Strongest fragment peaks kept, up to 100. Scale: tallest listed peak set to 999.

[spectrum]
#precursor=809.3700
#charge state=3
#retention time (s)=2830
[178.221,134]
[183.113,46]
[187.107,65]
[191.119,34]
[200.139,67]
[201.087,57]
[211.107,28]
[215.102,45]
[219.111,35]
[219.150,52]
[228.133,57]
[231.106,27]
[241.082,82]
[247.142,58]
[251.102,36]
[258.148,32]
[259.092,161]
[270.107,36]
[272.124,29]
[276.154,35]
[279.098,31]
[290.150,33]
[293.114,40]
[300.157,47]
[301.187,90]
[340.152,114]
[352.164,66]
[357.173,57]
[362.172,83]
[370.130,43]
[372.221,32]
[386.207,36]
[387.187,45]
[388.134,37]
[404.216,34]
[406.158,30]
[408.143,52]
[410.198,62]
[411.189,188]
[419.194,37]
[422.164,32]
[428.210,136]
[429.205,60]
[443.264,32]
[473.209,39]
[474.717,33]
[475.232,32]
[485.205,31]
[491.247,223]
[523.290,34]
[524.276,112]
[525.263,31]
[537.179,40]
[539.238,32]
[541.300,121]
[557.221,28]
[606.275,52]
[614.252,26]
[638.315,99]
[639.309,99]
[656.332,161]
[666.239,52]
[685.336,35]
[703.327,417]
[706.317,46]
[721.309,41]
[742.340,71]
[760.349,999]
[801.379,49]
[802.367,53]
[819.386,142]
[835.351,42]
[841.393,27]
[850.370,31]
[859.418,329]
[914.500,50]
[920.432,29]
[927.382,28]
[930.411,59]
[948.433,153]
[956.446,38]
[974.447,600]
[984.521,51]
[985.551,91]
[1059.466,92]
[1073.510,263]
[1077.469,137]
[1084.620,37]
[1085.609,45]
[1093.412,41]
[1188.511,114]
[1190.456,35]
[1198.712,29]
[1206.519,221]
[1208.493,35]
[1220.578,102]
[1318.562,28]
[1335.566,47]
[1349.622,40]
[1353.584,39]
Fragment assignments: 276.15 is y2 | 404.22 is y3 | 491.25 is y4 | 606.28 is y5 | 703.33 is y6 | 352.16 is y6^2+ | 760.35 is y7 | 859.42 is y8 | 974.45 is y9 | 1073.51 is y10 | 1220.58 is y11 | 1349.62 is y12 | 228.13 is b2 | 357.17 is b3 | 428.21 is b4 | 541.30 is b5 | 656.33 is b6 | 819.39 is b7 | 948.43 is b8 | 1077.47 is b9 | 1206.52 is b10 | 1353.58 is b11 | 258.15 is y2-H2O | 386.21 is y3-H2O | 387.19 is y3-NH3 | 742.34 is y7-H2O | 956.45 is y9-H2O | 211.11 is b2-NH3 | 340.15 is b3-NH3 | 410.20 is b4-H2O | 411.19 is b4-NH3 | 523.29 is b5-H2O | 524.28 is b5-NH3 | 638.32 is b6-H2O | 801.38 is b7-H2O | 802.37 is b7-NH3 | 930.41 is b8-H2O | 1059.47 is b9-H2O | 1188.51 is b10-H2O | 1335.57 is b11-H2O | 200.14 is a2 | 920.43 is a8 | 187.11 is int(VD-CO) | 201.09 is int(EA) | 215.10 is int(VD) | 219.15 is int(FV-CO) | 241.08 is int(EE-H2O) | 247.14 is int(FV) | 251.10 is int(DY-CO) | 259.09 is int(EE) | 270.11 is int(GPD) | 272.12 is int(DVG) | 279.10 is int(DY) | 293.11 is int(YE) | 300.16 is int(VEA) | 362.17 is int(FVD) | 388.13 is int(EEE) | 408.14 is int(DYE) | 557.22 is int(PDSQE)
Ranked matches:
1. QVEAIDYEEEFVDVGPDSQEK - 0.99
Modifications: none
Calculated mass: 2425.0809 Da
Mass error: +3.0 ppm
Explained intensity: 79%
Backbone bonds with an ion: 18 of 20
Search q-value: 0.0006
Precursor neutral mass: 2425.088 Da
Residues the ladder does not order: Q1-V2, E20-K21

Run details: Sample organism: Pyropia haitanensis. Experimental condition: material: thalli; treatment: hydrated (control). The digestion used trypsin. How were the spectra acquired? On Orbitrap Fusion Lumos, using HCD.